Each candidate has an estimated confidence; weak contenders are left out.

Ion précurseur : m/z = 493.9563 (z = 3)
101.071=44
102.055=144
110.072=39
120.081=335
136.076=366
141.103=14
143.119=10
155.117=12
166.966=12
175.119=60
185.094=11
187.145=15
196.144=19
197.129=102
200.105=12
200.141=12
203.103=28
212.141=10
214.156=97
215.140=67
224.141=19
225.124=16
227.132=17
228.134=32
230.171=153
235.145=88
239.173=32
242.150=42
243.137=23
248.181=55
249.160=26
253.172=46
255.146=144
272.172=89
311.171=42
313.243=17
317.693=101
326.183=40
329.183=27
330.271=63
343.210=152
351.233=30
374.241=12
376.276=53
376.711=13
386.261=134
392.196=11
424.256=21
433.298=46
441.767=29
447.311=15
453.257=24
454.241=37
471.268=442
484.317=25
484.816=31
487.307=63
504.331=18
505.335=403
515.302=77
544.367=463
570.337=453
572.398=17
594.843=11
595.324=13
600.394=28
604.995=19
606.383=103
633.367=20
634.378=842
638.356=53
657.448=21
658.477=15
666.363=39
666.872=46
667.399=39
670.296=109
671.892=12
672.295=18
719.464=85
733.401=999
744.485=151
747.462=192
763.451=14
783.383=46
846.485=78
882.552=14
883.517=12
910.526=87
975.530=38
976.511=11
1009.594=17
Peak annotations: y1 +R (175.119); y2 +P (272.172); y3 +A (343.210); y4 +Q (471.268); y5 +V (570.337); y6 +Y (733.401); y7 +I (846.485); y8 +E (975.530); b2 +FK[TMT6plex] (505.335); b2++ (253.172); b3 +E (634.378); b3++ (317.693); b4 +I (747.462); b5 +Y (910.526); b6 +V (1009.594); y2-NH3 (255.146); y3-NH3 (326.183); y4-H2O (453.257); y4-NH3 (454.241); a3 (606.383); a4 (719.464); int QA (200.105); int VQ-CO (200.141); int EI-CO (215.140); int EI-H2O (225.124); int VQ (228.134); int EI (243.137); int K[TMT6plex]E (487.307); int K[TMT6plex]EI (600.394); Q immonium (101.071); E immonium (102.055); F immonium (120.081); Y immonium (136.076); intact tag (230.171)
Suggested sequence: FK[TMT6plex]EIYVQAPR, 0.99
PTMs: a TMT 6/10/11-plex tag on K2
Calculated mass: 1478.8448 Da
Matched intensity: 70%
Cleavages seen: 8 of 9
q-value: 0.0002
Taxon: Mus musculus
Precursor neutral mass: 1478.847 Da
Stretches of unproven order: F1-K2

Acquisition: Derived from Mus musculus. Sample details: material: brain myelin; mixed conditions: wild type and FA2H knockout at 6, 13 and 17 months. The proteins were cleaved with trypsin. Spectrometer: LTQ Orbitrap Velos. Peaks come from MaxQuant's processed lists, in which most multiply charged fragments are given as 1+.